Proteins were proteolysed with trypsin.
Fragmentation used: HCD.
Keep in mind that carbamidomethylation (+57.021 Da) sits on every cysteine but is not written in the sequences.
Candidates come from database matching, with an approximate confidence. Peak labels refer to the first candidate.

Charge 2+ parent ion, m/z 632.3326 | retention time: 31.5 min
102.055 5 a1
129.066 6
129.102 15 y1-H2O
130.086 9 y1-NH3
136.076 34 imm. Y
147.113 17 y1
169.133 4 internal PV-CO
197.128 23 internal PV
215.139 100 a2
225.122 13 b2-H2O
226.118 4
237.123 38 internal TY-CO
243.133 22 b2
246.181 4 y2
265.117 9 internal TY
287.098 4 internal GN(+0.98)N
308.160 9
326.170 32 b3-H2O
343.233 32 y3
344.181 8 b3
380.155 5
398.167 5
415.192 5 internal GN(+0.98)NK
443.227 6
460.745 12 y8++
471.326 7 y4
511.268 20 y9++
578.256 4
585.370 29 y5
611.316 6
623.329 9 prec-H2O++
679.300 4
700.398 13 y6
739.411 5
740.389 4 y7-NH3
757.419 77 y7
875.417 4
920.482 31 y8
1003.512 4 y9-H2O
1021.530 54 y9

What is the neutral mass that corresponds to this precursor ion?
Subtract 1.00728 from the m/z and multiply the result by 2: 1262.651 Da.

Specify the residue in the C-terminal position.
Lysine, i.e. K.

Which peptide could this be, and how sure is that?
EITYGN(+0.98)NKPVK (95%); EITYGNN(+0.98)KPVK (5%)
These differ only in where the modification sits.

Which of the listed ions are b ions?
b2 and b3.

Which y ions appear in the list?
y1, y2, y3, y4, y5, y6, y7, y8 and y9.